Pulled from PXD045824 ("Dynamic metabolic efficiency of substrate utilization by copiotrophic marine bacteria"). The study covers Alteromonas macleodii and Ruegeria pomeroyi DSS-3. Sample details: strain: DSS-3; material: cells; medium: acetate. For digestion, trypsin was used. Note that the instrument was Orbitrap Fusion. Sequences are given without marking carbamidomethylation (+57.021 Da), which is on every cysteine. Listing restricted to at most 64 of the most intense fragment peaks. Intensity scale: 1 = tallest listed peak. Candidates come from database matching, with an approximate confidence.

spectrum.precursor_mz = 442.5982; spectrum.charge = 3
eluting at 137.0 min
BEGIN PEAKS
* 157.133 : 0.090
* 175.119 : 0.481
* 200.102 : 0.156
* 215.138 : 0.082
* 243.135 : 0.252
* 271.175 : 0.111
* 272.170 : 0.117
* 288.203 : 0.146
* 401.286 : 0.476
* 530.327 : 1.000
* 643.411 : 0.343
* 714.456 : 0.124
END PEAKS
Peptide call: QALIDAALELIR
Confidence: confident, 99%
Modifications: none
Backbone bonds with an ion: 7 of 11
Protein: Transcriptional regulator, TetR family (SPO3896, Q5LSN9)
Position in protein: 13-24
Neutral mass: 1324.773 Da
Peak annotations:
* 175.119 = y1+
* 200.102 = b2+
* 215.138 = int. LE-CO
* 243.135 = int. LE
* 271.175 = y2-NH3+
* 288.203 = y2+
* 401.286 = y3+
* 530.327 = y4+
* 643.411 = y5+
* 714.456 = y6+